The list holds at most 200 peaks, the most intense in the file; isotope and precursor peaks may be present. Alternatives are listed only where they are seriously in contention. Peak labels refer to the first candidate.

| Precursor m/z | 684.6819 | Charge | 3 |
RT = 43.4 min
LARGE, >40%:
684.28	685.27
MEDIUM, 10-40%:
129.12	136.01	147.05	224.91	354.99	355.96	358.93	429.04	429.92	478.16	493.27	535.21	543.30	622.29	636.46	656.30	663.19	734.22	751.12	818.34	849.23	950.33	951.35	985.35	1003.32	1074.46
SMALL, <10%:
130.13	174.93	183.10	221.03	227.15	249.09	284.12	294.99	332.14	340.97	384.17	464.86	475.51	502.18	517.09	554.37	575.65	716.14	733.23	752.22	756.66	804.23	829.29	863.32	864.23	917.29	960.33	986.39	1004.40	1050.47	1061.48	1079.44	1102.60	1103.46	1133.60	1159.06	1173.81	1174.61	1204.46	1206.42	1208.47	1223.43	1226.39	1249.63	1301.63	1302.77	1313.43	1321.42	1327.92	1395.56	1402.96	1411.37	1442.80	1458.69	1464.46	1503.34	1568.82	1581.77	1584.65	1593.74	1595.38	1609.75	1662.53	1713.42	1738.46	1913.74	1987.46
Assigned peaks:
  147.05 y1 +K
  284.12 y2 +H
  478.16 y4 +PP
  535.21 y5 +G
  622.29 y6 +S
  751.12 y7 +E
  950.33 y9 +AQ
  575.65 y11²⁺ +TV
  384.17 y11³⁺
  1313.43 y12 +Y
  1442.80 y13 +E
  1003.32 b8
  502.18 b8²⁺
  1102.60 b9 +V
  1301.63 b11 +AQ
  716.14 b12²⁺ +E
  129.12 y1-H2O
  517.09 y5-H2O
  733.23 y7-H2O
  985.35 b8-H2O
  818.34 y15-NH3²⁺ or y15-H2O²⁺
  136.01 Y immonium
  951.35 y9 isotope
  1004.40 b8 isotope
Call: GWRLPEYTVAQESGPPHK (99%)
PTMs: none; Molecular formula: C93H138N26O27; Calculated monoisotopic mass: 2051.0225 Da; Error: +0.7 ppm; Intensity explained: 28%; Bond coverage: 11 of 17; Neutral mass: 2051.024 Da; Stretches of unproven order: G1-P5, A10-Q11

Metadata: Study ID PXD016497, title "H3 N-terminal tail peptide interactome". The sample under study is from Xenopus laevis. The sample: material: egg extract; extract: biotinylated H3.3 N-terminal tail peptide pull-down, streptavidin beads. Enzymatic digestion was performed using trypsin. Recorded with HCD fragmentation (instrument: Orbitrap Fusion). MS2 resolution: low (0.5 m/z tolerance).